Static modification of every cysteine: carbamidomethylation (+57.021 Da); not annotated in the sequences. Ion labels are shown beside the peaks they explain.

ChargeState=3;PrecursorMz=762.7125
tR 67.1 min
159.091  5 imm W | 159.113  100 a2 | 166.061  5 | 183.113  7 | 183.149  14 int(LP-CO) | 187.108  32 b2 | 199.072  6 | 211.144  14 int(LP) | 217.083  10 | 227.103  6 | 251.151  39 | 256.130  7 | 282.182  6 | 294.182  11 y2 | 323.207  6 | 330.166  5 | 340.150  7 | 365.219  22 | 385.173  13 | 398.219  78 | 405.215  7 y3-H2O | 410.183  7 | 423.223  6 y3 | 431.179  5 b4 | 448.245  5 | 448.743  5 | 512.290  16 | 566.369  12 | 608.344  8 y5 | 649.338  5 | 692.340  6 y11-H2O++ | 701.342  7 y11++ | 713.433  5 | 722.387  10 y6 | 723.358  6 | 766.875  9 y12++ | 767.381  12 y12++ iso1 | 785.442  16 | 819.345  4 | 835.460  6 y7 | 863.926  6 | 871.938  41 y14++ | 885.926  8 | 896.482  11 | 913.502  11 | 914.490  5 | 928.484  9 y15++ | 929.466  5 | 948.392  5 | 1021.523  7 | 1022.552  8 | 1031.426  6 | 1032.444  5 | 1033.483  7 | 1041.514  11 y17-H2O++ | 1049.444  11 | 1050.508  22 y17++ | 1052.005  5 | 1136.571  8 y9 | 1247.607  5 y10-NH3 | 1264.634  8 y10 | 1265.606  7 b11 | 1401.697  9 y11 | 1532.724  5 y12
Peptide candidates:
* SVS[+27.9949]ELPIMHQDWLNGKEFK (0.70)
Measured neutral mass: 2285.116 Da

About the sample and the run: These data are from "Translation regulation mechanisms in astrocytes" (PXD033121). The sample analysed here came from Mus musculus. Protease for the digest: trypsin. The mass spectrometer used was Q Exactive HF, with HCD as the fragmentation method.